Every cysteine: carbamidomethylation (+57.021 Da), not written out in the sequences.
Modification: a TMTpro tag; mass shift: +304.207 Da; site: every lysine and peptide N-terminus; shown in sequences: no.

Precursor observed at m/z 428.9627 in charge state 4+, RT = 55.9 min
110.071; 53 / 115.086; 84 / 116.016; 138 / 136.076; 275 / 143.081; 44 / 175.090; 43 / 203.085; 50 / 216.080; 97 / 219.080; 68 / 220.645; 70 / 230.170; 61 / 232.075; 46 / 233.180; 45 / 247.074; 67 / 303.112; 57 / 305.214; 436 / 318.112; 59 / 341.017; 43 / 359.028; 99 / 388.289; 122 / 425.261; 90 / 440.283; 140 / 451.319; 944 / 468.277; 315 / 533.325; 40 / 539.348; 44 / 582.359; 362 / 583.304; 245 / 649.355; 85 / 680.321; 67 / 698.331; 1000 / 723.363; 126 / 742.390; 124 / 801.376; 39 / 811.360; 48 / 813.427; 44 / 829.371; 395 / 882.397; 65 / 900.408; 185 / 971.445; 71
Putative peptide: YDDMAACMK
How sure: near certain
Runners-up: -
Modified residues: only the fixed ones
Chemical formula: C60[13C]14H119N13[15N]4O22S3
Calculated mass: 1711.8229 Da
Bond coverage: 8 of 8
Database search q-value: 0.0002
Measured neutral mass: 1711.822 Da
Stretches of unproven order: none
Peak assignments: 451.319 y1, 582.359 y2, 742.390 y3, 813.427 y4, 468.277 b1, 583.304 b2, 698.331 b3, 829.371 b4, 900.408 b5, 971.445 b6, 680.321 b3-H2O, 811.360 b4-H2O, 882.397 b5-H2O, 440.283 a1, 801.376 a4, 115.086 int AA-CO, 143.081 int AA, 175.090 int MA-CO, 203.085 int MA, 219.080 int DM-CO, 232.075 int AC, 247.074 int DM, 303.112 int AAC, 318.112 int DMA, 136.076 Y immonium, 305.214 whole tag

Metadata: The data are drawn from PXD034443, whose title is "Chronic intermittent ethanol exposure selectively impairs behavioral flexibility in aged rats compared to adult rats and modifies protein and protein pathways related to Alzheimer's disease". Source species: Rattus norvegicus. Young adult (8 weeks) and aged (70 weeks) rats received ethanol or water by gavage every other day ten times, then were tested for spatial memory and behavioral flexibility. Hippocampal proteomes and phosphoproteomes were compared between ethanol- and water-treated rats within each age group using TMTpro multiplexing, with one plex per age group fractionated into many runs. Conditions of this sample: material: hippocampus; time: aged (70 weeks old at start); tmt mix: ethanol gavage and water gavage rats; fraction: 23. Enzyme: trypsin. For these measurements the instrument was Q Exactive HF.